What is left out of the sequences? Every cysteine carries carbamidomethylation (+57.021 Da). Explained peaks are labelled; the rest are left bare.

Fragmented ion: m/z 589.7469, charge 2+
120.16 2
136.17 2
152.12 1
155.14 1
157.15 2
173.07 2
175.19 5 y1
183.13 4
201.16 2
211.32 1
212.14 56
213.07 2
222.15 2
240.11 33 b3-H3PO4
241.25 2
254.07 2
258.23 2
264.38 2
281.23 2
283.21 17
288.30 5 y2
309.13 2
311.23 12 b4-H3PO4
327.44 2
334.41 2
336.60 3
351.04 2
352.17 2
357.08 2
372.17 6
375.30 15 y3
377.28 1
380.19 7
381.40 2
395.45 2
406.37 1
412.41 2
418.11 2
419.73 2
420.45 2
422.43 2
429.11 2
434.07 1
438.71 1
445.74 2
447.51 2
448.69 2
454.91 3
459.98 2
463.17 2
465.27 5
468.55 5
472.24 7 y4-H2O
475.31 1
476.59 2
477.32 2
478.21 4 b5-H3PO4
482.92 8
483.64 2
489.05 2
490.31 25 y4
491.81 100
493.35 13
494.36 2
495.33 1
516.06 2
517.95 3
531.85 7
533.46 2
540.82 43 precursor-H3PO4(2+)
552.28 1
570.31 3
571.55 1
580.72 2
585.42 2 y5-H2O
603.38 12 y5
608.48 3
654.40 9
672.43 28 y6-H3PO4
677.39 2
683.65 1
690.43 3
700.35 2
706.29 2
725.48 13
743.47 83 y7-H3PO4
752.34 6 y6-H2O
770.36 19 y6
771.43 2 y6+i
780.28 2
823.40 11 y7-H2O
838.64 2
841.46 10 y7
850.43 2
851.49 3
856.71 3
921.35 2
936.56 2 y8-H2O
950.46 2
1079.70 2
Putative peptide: GS(ph)LAS(ph)LDSLR, firm
Theoretical neutral mass: 1177.4781 Da
Mass error: +0.9 ppm
Matched intensity: 46%
Backbone bonds with an ion: 7 of 9
Source protein: Catenin delta-1 (CTNND1, O60716)
Position in protein: 345-354
Protein's organism: Homo sapiens
Precursor neutral mass: 1177.479 Da
Residues whose order the peaks leave open: G1-L3

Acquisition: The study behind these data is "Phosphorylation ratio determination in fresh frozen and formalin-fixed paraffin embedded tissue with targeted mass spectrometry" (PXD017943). organism=Homo sapiens. Recorded for this sample: material: fresh frozen brain tissue; clinical group: glioblastoma multiforme. Data acquired on Orbitrap Fusion Lumos. Fragment tolerance: 0.5 m/z.